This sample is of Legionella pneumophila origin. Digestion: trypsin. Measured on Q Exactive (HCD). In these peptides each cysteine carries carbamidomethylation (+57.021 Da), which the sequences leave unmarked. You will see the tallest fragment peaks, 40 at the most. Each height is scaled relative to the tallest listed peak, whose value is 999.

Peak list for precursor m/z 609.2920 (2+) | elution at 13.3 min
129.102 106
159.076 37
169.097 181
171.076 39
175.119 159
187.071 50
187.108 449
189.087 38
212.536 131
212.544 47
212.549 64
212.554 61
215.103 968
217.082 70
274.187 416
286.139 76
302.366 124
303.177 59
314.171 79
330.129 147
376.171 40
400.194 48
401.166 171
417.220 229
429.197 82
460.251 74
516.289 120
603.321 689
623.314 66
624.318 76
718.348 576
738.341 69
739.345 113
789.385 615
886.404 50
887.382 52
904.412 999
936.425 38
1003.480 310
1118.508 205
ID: VDVDADSVNQR
Confidence in the match: confident
Modified residues: none
Formula: C48H80N16O21
Calculated mass: 1216.5684 Da
Explained intensity: 78%
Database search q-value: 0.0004
Observed mass: 1216.569 Da
Order not shown by the fragments: none
Marked peaks: 175.119 (y1 +R), 303.177 (y2 +Q), 417.220 (y3 +N), 516.289 (y4 +V), 603.321 (y5 +S), 718.348 (y6 +D), 789.385 (y7 +A), 904.412 (y8 +D), 1003.480 (y9 +V), 1118.508 (y10 +D), 215.103 (b2 +VD), 314.171 (b3 +V), 429.197 (b4 +D), 400.194 (y3-NH3), 886.404 (y8-H2O), 887.382 (y8-NH3), 187.108 (a2), 159.076 (int. DA-CO), 187.071 (int. DA), 286.139 (int. VDA), 330.129 (int. DVD), 401.166 (int. DVDA)